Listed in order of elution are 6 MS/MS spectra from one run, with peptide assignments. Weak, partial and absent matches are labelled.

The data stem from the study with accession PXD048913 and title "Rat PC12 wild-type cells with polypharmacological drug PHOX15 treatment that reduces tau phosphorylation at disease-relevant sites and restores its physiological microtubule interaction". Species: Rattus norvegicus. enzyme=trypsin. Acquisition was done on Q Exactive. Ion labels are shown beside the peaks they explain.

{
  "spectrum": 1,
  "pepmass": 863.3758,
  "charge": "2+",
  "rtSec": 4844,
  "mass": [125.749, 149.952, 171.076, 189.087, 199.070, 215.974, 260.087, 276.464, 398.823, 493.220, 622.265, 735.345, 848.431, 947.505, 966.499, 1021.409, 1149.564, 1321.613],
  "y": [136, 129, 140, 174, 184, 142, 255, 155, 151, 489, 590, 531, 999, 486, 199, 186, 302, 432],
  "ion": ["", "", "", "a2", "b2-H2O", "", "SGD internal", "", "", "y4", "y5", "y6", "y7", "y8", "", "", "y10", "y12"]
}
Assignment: ESTSGDDSVLIEC(cam)SAR (90%)

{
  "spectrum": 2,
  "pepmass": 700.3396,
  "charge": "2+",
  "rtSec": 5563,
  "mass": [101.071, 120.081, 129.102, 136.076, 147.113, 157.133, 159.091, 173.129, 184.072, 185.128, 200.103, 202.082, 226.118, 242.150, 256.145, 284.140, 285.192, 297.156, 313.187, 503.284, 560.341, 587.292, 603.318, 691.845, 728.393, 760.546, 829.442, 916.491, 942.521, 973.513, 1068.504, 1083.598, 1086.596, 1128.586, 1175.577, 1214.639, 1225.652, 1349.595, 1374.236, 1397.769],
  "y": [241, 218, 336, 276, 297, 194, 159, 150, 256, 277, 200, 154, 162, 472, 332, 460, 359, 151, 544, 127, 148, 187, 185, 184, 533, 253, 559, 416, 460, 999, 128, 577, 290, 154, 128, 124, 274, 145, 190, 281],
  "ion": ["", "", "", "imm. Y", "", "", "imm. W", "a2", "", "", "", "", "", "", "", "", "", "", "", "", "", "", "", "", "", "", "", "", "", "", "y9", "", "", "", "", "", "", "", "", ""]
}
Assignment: TVMYTAVGSEWR (60%)
Apparently also in the isolation window: IAGAIGPC(cam)VSLNVK (2+), giving y1 at 147.113; b2 at 185.128; b3 at 242.150; b4 at 313.187; y5 at 560.341; y8 at 916.491; y9 at 973.513; y10 at 1086.596

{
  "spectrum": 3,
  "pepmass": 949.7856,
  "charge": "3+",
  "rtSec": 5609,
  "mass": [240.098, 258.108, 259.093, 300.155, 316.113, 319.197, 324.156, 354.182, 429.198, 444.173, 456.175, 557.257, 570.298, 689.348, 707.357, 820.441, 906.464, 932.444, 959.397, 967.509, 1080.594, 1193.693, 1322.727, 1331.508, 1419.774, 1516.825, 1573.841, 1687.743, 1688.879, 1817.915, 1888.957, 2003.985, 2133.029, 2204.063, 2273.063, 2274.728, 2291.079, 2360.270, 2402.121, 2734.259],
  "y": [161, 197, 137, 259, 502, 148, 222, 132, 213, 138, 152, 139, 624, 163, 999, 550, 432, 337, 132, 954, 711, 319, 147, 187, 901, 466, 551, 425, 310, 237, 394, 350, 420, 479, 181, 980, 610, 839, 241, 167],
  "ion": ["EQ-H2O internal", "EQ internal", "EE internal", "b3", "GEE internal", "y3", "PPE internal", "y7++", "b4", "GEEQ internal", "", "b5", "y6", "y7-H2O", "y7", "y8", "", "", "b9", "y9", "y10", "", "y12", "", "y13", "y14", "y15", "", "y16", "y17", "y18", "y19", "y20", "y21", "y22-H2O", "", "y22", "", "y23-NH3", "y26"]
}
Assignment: IGEEQSAEDAEDGPPELLFIHGGHTAK (99%)

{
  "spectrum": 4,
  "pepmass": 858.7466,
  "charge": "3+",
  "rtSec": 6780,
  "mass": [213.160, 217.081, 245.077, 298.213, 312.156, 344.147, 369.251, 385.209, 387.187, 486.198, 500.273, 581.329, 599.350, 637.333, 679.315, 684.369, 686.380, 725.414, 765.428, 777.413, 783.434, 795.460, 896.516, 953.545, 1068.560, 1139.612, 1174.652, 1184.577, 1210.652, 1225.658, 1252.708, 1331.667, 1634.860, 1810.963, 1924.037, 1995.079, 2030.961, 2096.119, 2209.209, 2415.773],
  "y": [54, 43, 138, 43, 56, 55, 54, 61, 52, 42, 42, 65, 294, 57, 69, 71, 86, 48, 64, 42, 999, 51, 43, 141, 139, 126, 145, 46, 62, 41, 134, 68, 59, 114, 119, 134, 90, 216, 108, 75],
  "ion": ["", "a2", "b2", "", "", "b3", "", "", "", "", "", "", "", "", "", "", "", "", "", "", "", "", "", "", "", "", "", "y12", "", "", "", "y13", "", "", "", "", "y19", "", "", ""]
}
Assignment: DEVLSPSWDTLFSGSQGQLHSGAR (60%)
Apparently also in the isolation window: VLGDTLLTKPVDIAADGLPSPNQLK (3+), giving b2 at 213.160; b4 at 385.209; y5 at 599.350; y6 at 686.380; y7 at 783.434; y8 at 896.516; y9 at 953.545; y11 at 1139.612; b12 at 1252.708

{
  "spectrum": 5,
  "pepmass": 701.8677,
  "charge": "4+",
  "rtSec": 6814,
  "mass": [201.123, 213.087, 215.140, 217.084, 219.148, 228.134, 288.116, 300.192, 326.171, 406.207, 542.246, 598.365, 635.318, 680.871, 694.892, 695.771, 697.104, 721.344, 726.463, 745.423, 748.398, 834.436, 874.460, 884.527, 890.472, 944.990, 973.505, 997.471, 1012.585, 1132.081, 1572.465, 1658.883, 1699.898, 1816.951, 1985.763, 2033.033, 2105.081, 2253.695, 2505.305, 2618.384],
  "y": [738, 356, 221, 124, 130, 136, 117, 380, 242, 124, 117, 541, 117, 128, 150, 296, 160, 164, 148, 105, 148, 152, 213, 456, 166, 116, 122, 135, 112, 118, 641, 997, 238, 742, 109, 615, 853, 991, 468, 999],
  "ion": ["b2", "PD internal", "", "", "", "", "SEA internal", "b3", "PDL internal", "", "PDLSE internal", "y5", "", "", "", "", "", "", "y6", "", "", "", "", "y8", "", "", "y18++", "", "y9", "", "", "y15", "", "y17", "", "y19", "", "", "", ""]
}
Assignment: SLVFPDLSEASGVDDLFQSAKPRPTK (90%)
Apparently also in the isolation window: EHAPSIIFMDEIDSIGSSR (3+), giving y4 at 406.207; b6 at 635.318; y7 at 721.344; b7 at 748.398; y8 at 834.436

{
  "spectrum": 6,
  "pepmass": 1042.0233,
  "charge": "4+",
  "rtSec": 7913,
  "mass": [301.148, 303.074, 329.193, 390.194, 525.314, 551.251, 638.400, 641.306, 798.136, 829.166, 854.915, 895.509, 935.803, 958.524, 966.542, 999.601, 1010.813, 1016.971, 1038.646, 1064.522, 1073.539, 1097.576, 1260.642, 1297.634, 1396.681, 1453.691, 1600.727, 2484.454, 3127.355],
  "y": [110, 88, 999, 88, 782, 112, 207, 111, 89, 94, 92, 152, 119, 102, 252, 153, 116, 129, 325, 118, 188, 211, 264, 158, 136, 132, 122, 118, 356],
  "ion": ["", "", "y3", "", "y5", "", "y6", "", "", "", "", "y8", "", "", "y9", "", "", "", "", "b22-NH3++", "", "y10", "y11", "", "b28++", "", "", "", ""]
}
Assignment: AILGTHSGHSFGDLTGPSPAQLFQDSGLLYMAQELPVPGR (60%)